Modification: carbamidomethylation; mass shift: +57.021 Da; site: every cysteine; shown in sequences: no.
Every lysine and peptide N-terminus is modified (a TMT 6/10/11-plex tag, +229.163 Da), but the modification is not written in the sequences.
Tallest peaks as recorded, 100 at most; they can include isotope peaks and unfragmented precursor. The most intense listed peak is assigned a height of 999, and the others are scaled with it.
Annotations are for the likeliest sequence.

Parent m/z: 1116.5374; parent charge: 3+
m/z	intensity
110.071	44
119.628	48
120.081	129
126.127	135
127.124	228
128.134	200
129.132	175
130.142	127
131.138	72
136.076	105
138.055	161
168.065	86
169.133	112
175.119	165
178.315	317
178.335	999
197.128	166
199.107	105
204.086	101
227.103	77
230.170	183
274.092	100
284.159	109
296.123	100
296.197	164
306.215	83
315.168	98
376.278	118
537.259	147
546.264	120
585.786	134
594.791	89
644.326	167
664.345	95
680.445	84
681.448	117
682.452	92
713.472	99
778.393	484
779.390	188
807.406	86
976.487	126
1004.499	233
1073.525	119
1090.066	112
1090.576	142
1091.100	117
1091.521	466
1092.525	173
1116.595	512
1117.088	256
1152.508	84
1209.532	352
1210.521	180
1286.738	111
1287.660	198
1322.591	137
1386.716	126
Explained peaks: [(175.119, "y1 +R"), (1152.508, "y9"), (1209.532, "y10 +G"), (664.345, "b4"), (778.393, "b5 +N"), (1004.499, "b7 +PE"), (1091.521, "b8 +S"), (1287.660, "b10 +PV"), (1386.716, "b11 +V"), (1073.525, "b8-H2O"), (284.159, "internal SPV"), (296.197, "internal PVV"), (110.071, "imm H"), (120.081, "imm F"), (136.076, "imm Y"), (230.170, "tag ion"), (126.127, "reporter"), (127.124, "reporter"), (128.134, "reporter"), (129.132, "reporter"), (130.142, "reporter"), (131.138, "reporter"), (779.390, "b5 isotope"), (1092.525, "b8 isotope")]
Ranked matches:
#1 YPSSNPESPVVIFYSEIGSEEFSNFHR: good
Elemental formula: C150[13C]4H220N35[15N]O48
Calculated mass: 3346.5985 Da
Precursor mass error: -2.4 ppm
Backbone bonds with an ion: 9 of 26
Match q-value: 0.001
Protein's organism: Homo sapiens
Measured neutral mass: 3346.590 Da
Residues whose order the peaks leave open: Y1-S4, P6-E7, P9-V10, I12-I17, S19-H26

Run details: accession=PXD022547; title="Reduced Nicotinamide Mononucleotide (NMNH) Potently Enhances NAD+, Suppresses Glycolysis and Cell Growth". Sample species: Homo sapiens. Sample conditions: material: cultured cells. The proteins had been digested by trypsin. For these measurements the instrument was Orbitrap Fusion Lumos and fragmentation was done by HCD.